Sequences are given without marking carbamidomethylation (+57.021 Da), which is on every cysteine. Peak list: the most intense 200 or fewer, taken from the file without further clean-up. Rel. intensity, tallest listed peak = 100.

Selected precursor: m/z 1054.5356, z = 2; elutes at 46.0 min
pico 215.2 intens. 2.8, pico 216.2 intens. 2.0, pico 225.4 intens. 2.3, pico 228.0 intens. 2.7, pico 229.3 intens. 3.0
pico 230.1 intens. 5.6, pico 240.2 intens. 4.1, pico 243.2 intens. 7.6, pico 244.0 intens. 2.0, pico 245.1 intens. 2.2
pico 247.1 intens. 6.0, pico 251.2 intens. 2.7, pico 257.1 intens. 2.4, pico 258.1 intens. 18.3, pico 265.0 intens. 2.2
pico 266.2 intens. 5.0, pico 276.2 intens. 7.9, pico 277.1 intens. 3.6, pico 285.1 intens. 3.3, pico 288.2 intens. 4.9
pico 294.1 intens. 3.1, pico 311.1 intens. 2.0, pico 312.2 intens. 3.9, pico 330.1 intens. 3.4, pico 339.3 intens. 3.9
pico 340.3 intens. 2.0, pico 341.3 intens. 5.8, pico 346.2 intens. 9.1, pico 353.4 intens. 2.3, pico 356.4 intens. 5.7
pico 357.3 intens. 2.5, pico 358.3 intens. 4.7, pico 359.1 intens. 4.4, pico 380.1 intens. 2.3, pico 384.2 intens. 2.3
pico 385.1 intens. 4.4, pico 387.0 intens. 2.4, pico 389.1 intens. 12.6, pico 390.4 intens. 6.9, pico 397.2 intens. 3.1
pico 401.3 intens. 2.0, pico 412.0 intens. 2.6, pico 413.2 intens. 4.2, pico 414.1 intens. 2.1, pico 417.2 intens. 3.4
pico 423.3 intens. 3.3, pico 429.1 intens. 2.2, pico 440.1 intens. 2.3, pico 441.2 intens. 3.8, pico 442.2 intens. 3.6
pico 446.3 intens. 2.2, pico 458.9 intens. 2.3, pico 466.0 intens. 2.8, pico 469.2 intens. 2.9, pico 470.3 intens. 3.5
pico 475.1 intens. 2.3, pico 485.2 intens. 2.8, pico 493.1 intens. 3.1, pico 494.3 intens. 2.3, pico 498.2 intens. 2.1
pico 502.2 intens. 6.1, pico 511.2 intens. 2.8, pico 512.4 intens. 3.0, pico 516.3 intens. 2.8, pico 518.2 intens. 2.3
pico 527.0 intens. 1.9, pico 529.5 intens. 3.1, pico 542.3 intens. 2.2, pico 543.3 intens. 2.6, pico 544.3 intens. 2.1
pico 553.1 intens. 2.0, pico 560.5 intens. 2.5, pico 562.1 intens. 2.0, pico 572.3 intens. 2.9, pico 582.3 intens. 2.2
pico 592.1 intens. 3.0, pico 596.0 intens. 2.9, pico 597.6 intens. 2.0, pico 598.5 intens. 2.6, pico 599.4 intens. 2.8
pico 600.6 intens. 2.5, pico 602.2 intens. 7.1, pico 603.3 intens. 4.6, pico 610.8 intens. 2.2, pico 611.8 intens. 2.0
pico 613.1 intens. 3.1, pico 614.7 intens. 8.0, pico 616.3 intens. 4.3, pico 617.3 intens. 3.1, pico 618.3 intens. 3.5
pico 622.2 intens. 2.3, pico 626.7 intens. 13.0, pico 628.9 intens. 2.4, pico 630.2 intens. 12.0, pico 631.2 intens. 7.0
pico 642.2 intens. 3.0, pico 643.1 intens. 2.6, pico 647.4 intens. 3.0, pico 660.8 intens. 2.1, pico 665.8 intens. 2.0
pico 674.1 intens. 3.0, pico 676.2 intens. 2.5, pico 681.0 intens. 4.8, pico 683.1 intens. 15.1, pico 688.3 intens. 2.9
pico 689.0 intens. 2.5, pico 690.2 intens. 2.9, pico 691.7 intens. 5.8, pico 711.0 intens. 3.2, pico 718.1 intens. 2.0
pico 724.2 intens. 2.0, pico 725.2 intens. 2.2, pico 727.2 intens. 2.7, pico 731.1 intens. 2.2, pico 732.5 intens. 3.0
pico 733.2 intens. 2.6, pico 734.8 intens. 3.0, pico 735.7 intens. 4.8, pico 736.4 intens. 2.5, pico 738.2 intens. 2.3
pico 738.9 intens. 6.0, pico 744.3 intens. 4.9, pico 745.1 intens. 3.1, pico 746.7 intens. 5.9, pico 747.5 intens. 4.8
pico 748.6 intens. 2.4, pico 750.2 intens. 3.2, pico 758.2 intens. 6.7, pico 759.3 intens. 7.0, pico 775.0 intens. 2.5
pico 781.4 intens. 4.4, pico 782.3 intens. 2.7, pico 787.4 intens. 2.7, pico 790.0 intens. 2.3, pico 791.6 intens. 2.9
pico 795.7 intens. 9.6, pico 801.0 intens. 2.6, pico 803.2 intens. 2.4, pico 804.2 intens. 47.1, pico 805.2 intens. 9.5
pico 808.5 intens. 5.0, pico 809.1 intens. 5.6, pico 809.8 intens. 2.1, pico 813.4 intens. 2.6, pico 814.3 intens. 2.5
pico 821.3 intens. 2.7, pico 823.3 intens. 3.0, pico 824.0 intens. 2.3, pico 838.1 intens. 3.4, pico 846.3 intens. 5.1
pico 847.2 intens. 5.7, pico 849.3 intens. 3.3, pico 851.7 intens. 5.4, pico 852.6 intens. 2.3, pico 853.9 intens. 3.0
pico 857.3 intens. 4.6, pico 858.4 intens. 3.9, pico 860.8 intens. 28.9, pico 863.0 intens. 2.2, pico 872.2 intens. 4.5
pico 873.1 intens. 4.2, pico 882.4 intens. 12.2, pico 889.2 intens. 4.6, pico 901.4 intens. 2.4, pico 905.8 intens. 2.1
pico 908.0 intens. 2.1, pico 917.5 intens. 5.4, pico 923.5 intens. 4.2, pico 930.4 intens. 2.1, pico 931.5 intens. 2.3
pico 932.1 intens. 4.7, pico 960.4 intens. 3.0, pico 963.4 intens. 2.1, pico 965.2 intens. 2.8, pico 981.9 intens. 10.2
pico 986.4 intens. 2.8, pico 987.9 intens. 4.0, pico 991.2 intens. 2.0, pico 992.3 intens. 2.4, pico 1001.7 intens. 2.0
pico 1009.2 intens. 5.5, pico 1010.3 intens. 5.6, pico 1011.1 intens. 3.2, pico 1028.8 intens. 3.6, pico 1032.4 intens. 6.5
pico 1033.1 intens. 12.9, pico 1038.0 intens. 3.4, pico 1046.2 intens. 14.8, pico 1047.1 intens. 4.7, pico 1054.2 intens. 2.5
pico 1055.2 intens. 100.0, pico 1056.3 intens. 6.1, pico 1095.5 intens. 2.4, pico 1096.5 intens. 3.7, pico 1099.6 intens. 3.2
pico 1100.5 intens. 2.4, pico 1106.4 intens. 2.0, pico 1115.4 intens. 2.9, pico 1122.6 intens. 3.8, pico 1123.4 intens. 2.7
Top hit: MDVFHQNHLELQNLIEK
Match probability: 99%
Modified residues: none
Precursor mass error: +2.2 ppm
Matched intensity: 24%
Bond coverage: 14 of 16
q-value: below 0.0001
From protein: Anthranilate synthase component 1 (trpE, P03963)
Location: 184-200
Measured neutral mass: 2107.057 Da
Peak identities: 247.1: b2, 258.1: y2-H2O, 276.2: y2, 346.2: b3, 389.1: y3, 475.1: b4-H2O, 493.1: b4, 502.2: y4, 602.2: a5, 616.3: y5, 630.2: b5, 683.1: b11 2+, 744.3: y6, 745.1: y6 isotope, 758.2: b6, 804.2: b13 2+, 808.5: y13 2+, 857.3: y7, 860.8: b14 2+, 872.2: b7, 1009.2: b8, 1099.6: y9, 1100.5: y9 isotope, 1122.6: b9

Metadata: The sample under study is from Bacillus subtilis subsp. subtilis NCIB 3610 = ATCC 6051 = DSM 10. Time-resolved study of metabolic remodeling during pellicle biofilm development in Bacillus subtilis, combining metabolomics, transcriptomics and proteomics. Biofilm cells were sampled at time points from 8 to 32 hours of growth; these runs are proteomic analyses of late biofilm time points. The protease used was trypsin. The fragmentation method was HCD. Fragment masses are of low resolution, good to about 0.5 m/z.